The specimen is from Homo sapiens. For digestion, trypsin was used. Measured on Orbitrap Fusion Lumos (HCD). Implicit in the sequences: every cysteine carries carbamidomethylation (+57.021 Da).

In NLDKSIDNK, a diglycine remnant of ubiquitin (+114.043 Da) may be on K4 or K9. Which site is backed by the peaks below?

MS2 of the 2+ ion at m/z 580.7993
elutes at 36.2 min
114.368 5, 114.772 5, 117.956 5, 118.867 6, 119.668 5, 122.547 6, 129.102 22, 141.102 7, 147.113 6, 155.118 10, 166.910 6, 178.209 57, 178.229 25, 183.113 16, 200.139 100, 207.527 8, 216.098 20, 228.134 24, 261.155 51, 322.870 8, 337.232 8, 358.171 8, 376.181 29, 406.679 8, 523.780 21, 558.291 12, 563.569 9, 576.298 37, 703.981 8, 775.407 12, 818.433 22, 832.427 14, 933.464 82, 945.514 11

K4 is the site: NLDK(gg)SIDNK. On the basis of y_1 at 147.113, y_3 at 376.181 and y_5 at 576.298, the site that fits is K4, not K9.

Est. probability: 99%
Assigned peaks:
ion	m/z
a_2	200.139
y_7	933.464
y_2	261.155
y_5	576.298
y_3	376.181
b_2	228.134
y_6	818.433
y_1-H2O	129.102
y_8 2+	523.780
y_5-H2O	558.291
y_3-H2O	358.171
y_1	147.113